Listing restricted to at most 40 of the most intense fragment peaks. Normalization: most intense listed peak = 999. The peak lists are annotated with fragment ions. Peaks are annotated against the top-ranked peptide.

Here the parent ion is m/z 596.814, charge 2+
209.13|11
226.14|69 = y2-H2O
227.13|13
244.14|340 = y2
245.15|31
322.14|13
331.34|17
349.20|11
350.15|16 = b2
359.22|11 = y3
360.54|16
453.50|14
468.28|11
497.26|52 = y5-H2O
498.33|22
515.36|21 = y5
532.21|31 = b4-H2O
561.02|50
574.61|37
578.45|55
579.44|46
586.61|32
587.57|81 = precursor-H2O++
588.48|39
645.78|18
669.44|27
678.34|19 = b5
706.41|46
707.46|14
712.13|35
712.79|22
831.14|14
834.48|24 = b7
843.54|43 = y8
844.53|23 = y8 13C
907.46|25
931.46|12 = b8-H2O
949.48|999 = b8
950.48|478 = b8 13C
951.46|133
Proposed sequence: (+57.02)-YESLKGVDPK
Confidence in the match: 70%
Could also be: none close
Observed mass: 1191.613 Da

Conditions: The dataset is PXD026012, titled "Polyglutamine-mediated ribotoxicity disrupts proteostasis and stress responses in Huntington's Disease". Organisms in this study: Homo sapiens and Mus musculus. Sample details: method: CID, ion trap MS/MS peak list (MaxQuant). The sample was digested using trypsin. Fragment m/z values are accurate only to about 0.5.